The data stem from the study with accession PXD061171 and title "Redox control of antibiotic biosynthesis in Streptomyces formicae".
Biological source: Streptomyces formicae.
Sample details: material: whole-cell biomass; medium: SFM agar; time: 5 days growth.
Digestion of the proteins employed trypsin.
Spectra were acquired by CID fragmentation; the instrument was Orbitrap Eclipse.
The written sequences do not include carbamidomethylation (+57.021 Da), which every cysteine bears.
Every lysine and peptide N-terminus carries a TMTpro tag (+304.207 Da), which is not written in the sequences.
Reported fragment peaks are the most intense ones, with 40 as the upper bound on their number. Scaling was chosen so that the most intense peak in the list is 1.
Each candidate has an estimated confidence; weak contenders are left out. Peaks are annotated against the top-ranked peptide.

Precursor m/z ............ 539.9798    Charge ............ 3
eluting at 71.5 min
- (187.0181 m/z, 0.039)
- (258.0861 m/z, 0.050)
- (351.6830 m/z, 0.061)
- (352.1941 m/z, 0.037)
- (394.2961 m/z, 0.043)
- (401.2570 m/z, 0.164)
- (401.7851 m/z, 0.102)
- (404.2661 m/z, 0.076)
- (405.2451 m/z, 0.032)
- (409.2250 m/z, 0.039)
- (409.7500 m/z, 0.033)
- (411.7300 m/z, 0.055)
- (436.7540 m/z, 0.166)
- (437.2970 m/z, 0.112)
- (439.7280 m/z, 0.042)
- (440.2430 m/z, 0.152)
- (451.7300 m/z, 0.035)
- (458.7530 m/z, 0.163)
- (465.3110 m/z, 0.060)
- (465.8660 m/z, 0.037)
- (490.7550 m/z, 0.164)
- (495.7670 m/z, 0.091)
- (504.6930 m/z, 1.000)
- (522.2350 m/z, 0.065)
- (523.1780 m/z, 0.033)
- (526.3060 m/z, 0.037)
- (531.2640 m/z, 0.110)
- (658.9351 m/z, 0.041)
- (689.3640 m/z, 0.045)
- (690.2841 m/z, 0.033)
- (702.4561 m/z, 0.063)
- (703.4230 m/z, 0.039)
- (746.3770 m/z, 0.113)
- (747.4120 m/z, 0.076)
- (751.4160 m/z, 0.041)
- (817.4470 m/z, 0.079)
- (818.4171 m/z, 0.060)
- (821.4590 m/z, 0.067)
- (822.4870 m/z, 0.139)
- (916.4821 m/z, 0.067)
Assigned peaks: {"689.36": "y6", "746.38": "y7", "817.45": "y8", "409.23": "y8++", "916.48": "y9", "458.75": "y9++", "702.46": "b4"}
Call: VLNAVAGGDLTQR
Match confidence: 0.90
Mods: only the fixed ones
Monoisotopic mass: 1616.9171 Da
Mass error: +0.3 ppm
Matched intensity: 15%
Backbone bonds with an ion: 4 of 12
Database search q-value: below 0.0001
Taxon: Streptomyces formicae
Residues whose order the peaks leave open: V1-A4, G8-R13